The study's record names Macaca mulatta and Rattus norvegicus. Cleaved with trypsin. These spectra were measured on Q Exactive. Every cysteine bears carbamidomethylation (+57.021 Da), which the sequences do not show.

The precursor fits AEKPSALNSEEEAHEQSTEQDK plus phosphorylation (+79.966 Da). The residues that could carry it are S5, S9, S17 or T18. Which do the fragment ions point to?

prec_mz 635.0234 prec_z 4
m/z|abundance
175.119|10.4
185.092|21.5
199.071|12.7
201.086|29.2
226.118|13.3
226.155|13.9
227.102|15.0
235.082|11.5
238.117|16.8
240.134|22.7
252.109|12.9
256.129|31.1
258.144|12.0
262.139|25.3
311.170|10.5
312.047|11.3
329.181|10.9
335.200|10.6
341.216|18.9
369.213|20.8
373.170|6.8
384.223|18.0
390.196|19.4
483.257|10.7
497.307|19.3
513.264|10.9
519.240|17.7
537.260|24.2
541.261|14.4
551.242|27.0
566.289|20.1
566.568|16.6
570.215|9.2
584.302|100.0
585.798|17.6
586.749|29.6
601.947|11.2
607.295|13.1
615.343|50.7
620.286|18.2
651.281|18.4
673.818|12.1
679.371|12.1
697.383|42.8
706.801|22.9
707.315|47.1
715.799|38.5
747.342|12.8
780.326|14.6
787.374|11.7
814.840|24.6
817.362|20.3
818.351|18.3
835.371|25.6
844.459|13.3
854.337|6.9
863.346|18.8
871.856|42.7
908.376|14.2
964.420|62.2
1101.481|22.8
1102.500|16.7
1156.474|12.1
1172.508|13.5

b(5)+ at 513.264, b(6)+ at 584.302 and b(7)+ at 697.383 will fit S9 but will not fit S5. The site that agrees with y(6)+ at 707.315, y(12)++ at 715.799 and y(8)+ at 964.420 is S9 and not S17. On the basis of y(6)+ at 707.315, y(12)++ at 715.799 and y(8)+ at 964.420, the site that fits is S9, not T18. The answer is S9, corresponding to AEKPSALNS[Phospho]EEEAHEQSTEQDK.

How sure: 99%
Assigned peaks:
y(2)+ 262.139
y(3)+ 390.196
y(4)+ 519.240
y(5)+ 620.286
y(6)+ 707.315
y(7)+ 835.371
y(8)+ 964.420
y(9)+ 1101.481
y(9)++ 551.242
y(10)+ 1172.508
y(11)++ 651.281
y(12)++ 715.799
y(13)++ 780.326
b(2)+ 201.086
b(3)+ 329.181
b(5)+ 513.264
b(6)+ 584.302
b(7)+ 697.383
y(3)-NH3+ 373.170
y(7)-H2O+ 817.362
y(7)-NH3+ 818.351
y(12)-H2O++ 706.801
y(14)-H3PO4++ 814.840
y(15)-H3PO4++ 871.856
b(3)-H2O+ 311.170
b(6)-H2O+ 566.289
b(7)-H2O+ 679.371
int. PS 185.092
int. KP 226.155
int. PSA-H2O 238.117
int. EK-H2O 240.134
int. PSA 256.129
int. EK 258.144
int. PSAL 369.213
int. KPSA 384.223
int. PSALN 483.257